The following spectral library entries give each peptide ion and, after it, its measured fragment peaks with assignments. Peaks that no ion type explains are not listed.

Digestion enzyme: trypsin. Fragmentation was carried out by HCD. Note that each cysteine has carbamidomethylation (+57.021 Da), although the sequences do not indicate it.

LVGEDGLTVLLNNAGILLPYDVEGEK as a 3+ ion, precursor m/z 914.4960
199.181: 4 (internal LL-CO)
213.160: 8 (b2)
227.176: 4 (internal LL)
228.135: 3 (internal LN)
229.094: 5 (internal NN)
233.129: 4 (internal PY-CO)
261.124: 3 (internal PY)
284.196: 4 (internal GIL)
286.140: 3 (internal VGE)
300.130: 4 (internal NNA)
333.177: 8 (y3)
357.152: 3 (internal NNAG)
376.151: 16 (internal PYD)
399.224: 3 (b4)
401.168: 3 (internal VGED)
444.207: 5 (y4-H2O)
462.221: 11 (y4)
468.719: 14 (y8^2)
475.220: 5 (internal PYDV)
514.250: 3 (b5)
561.289: 11 (y5)
604.261: 6 (internal PYDVE)
656.365: 3 (a7)
676.316: 11 (y6)
684.355: 4 (b7)
767.392: 8 (b8-H2O)
785.410: 5 (b8)
839.371: 6 (y7)
866.463: 8 (b9-H2O)
884.471: 12 (b9)
936.432: 100 (y8)
979.552: 6 (b10-H2O)
997.559: 11 (b10)
1049.515: 30 (y9)
1110.645: 4 (b11)
1162.599: 31 (y10)
1224.688: 3 (b12)
1275.681: 4 (y11)
1332.707: 14 (y12)
1449.769: 6 (b15-NH3)
1466.791: 8 (b15)
ID confidence: confident